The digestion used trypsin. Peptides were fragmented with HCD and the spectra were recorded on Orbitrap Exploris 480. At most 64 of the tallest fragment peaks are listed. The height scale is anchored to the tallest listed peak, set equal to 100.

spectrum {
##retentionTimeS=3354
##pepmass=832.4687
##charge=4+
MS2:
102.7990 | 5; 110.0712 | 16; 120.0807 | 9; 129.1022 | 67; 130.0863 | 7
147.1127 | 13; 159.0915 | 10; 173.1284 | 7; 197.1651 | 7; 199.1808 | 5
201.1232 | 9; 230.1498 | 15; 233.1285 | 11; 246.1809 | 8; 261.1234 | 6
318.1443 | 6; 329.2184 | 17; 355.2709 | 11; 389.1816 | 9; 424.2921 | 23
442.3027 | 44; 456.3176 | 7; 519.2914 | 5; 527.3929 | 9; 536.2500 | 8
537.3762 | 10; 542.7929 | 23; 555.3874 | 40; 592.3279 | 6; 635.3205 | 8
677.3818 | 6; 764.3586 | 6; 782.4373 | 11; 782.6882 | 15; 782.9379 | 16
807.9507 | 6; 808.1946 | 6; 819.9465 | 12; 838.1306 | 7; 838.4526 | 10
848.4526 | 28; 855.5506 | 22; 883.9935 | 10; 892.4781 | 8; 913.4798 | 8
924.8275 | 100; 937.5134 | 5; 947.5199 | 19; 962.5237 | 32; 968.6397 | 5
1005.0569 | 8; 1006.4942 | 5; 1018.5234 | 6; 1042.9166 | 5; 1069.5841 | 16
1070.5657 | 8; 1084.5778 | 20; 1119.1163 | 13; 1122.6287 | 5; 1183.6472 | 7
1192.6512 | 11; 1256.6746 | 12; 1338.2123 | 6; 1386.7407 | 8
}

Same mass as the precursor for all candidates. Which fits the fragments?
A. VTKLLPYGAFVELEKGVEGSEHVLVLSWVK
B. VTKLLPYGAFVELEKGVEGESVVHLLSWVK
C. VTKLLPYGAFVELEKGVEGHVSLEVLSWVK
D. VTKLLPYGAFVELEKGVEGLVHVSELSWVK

Option D. Number of matched b and y ions: 22 for A, 22 for B, 23 for C and 28 for D.

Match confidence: very strong
Ions assigned: immonium H = 110.0712 | immonium F = 120.0807 | y(1)-H2O = 129.1022 | y(1)-NH3 = 130.0863 | y(1) = 147.1127 | immonium W = 159.0915 | a(2) = 173.1284 | b(2) = 201.1232 | TK internal = 230.1498 | PY-CO internal = 233.1285 | y(2) = 246.1809 | PY internal = 261.1234 | PYG internal = 318.1443 | b(3) = 329.2184 | KLL internal = 355.2709 | PYGA internal = 389.1816 | b(4)-H2O = 424.2921 | b(4) = 442.3027 | TKLL internal = 456.3176 | y(4) = 519.2914 | a(5) = 527.3929 | PYGAF internal = 536.2500 | b(5)-H2O = 537.3762 | y(9)²⁺ = 542.7929 | b(5) = 555.3874 | y(10)²⁺ = 592.3279 | PYGAFV internal = 635.3205 | y(12)²⁺ = 677.3818 | y(14)-H2O²⁺ = 782.4373 | y(14)-H2O²⁺ M+1 = 782.9379 | y(15)²⁺ = 819.9465 | y(23)³⁺ = 838.1306 | y(7) = 848.4526 | y(16)²⁺ = 883.9935 | y(24)³⁺ = 892.4781 | y(25)³⁺ = 924.8275 | y(8) = 947.5199 | y(26)³⁺ = 962.5237 | y(18)²⁺ = 1005.0569 | y(28)³⁺ = 1042.9166 | y(19)²⁺ = 1069.5841 | y(9) = 1084.5778 | y(20)²⁺ = 1119.1163 | y(10) = 1183.6472 | y(21)²⁺ = 1192.6512 | y(23)²⁺ = 1256.6746 | y(24)²⁺ = 1338.2123 | y(25)²⁺ = 1386.7407